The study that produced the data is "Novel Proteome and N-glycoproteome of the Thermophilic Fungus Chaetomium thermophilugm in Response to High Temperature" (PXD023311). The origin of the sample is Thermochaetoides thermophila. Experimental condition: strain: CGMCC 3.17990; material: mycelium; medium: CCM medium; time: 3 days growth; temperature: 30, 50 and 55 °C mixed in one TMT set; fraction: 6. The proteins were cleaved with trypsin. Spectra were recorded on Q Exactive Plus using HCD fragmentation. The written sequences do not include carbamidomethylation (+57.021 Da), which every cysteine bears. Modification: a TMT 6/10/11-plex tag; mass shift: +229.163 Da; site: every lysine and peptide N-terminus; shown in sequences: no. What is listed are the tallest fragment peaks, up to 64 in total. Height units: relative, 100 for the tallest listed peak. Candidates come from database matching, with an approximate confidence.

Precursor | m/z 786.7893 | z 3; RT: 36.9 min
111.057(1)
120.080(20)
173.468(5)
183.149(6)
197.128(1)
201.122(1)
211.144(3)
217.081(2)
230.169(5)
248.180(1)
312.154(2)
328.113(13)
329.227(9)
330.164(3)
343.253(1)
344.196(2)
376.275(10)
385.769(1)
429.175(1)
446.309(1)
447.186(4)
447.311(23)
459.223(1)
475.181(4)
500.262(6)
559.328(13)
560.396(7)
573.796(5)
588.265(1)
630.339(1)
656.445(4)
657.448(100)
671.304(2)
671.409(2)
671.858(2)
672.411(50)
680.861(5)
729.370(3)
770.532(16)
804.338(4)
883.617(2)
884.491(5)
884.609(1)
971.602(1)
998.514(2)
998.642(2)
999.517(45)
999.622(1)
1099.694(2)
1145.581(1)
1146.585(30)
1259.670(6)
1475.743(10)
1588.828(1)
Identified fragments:
120.080	F immonium
183.149	internal-IP-CO
211.144	internal-IP
217.081	internal-TD
230.169	tag ion
312.154	internal-TDI-H2O
328.113	internal-PDD
329.227	y4^2+
330.164	internal-TDI
343.253	b1
376.275	y1
385.769	y5^2+
447.311	y2
475.181	internal-PDDF
559.328	b3
560.396	y3
588.265	internal-PDDFL
657.448	y4
672.411	b4
770.532	y5
883.617	y6
884.491	b6
998.642	y7
999.517	b7
1099.694	y8
1146.585	b8
1259.670	b9
1475.743	b11
1588.828	b12
Peptide call: LTDIPDDFLTDILPIAK
Assignment confidence: near certain
Mods: only the fixed ones
Monoisotopic mass: 2357.3500 Da
Matched intensity: 87%
Backbone bonds with an ion: 14 of 16
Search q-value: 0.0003
Observed mass: 2357.346 Da
Residues the ladder does not order: T2-D3, P5-D6